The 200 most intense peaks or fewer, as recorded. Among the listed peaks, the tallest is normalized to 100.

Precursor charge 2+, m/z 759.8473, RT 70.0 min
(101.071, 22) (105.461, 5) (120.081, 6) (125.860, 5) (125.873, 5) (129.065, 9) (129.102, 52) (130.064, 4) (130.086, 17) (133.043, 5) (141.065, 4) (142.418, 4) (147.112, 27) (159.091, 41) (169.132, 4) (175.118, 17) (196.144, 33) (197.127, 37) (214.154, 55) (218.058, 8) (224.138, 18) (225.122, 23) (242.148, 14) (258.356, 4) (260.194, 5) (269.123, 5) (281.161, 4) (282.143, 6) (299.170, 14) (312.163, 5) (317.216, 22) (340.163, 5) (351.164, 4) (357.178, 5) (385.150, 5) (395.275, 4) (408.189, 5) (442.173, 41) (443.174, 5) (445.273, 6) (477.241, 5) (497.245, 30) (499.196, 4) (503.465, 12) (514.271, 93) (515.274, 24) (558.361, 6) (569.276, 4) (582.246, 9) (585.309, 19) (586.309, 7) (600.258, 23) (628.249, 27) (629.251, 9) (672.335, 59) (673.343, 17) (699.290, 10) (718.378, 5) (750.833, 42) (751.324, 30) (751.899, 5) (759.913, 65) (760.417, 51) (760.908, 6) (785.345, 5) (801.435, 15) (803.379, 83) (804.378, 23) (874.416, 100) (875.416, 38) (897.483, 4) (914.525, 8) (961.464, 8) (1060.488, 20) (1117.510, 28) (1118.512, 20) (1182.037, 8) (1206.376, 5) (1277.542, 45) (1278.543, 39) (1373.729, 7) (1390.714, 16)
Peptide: QLGCGWAMSAPGNAR
Confidence: 99%
PTMs: none
Precursor mass error: -4.4 ppm
Explained intensity: 65%
From protein: Scavenger receptor cysteine-rich domain-containing protein DMBT1 (DMBT1, Q9UGM3)
Species: Homo sapiens
Stretches of unproven order: Q1-L2, P11-A14
Peaks accounted for: 101.071 -> a1; 159.091 -> W immonium; 175.118 -> y1; 214.154 -> a2; 218.058 -> int. GCG; 224.138 -> b2-H2O; 225.122 -> b2-NH3; 242.148 -> b2; 269.123 -> int. PGN; 281.161 -> b3-H2O; 282.143 -> b3-NH3; 299.170 -> b3; 385.150 -> b4-NH3; 442.173 -> b5-NH3; 443.174 -> b5-NH3 M+1; 497.245 -> y5-NH3; 514.271 -> y5; 515.274 -> y5 M+1; 585.309 -> y6; 586.309 -> y6 M+1; 628.249 -> b6-NH3; 629.251 -> b6-NH3 M+1; 672.335 -> y7; 673.343 -> y7 M+1; 699.290 -> b7-NH3; 750.833 -> precursor-H2O^2; 751.324 -> precursor-NH3^2; 803.379 -> y8; 804.378 -> y8 M+1; 874.416 -> y9; 875.416 -> y9 M+1; 1060.488 -> y10; 1117.510 -> y11; 1118.512 -> y11 M+1; 1277.542 -> y13; 1278.543 -> y13 M+1
Probably mixed in: KGGSFQLNELQGLK, charge 2, m/z 759.91; its peaks: 147.112 -> y1; 260.194 -> y2; 317.216 -> y3; 445.273 -> y4; 477.241 -> b5; 718.378 -> b7; 801.435 -> y7; 914.525 -> y8; 961.464 -> b9; 1390.714 -> y13

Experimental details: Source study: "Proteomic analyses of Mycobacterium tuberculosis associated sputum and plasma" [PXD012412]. The study covers Mycobacterium tuberculosis and Homo sapiens. The sample: extract: FASP tryptic digest. For digestion, trypsin was used. Note that the data were acquired on Q Exactive with HCD fragmentation.